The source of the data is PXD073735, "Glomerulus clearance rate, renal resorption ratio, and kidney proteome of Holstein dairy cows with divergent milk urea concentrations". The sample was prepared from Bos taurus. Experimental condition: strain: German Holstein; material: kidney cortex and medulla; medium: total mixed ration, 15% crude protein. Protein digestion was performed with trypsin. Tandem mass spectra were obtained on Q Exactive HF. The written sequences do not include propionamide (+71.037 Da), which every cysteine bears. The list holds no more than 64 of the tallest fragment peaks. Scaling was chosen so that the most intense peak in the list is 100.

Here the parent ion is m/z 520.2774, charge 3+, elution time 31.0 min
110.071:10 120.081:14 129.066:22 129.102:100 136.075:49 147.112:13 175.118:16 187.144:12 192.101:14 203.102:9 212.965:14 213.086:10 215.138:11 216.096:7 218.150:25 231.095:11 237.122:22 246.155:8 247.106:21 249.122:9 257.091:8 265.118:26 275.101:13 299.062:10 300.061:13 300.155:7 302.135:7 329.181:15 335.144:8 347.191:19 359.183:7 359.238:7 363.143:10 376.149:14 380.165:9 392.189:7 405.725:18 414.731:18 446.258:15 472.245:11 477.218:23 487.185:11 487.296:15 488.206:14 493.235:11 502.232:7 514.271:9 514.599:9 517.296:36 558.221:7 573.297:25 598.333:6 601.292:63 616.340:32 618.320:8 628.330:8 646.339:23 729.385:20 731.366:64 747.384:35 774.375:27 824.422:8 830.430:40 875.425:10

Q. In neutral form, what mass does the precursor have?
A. It is 1557.810 Da, since (m/z − 1.00728) × 3 gives that value.

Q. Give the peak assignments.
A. 175.118 (y1), 246.155 (y2), 359.238 (y3), 487.296 (y4), 616.340 (y5), 731.366 (y6), 830.430 (y7), 488.206 (b4), 601.292 (b5), 729.385 (b6), 414.731 (b7(2+)), 472.245 (b8(2+)), 598.333 (y5-18), 300.155 (y5-17(2+)), 405.725 (b7-18(2+)), 573.297 (a5), 514.271 (p-18(3+)), 514.599 (p-17(3+))

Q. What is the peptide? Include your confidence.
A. RDESLKVDEQLAR
Chance of being right: 0.99
Other contenders: none close

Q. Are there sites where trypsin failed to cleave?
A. 2 missed: after R1 and K6.

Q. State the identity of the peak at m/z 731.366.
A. The ion at m/z 731.366 is y6, corresponding to the last 6 residues (DEQLAR), charge 1+.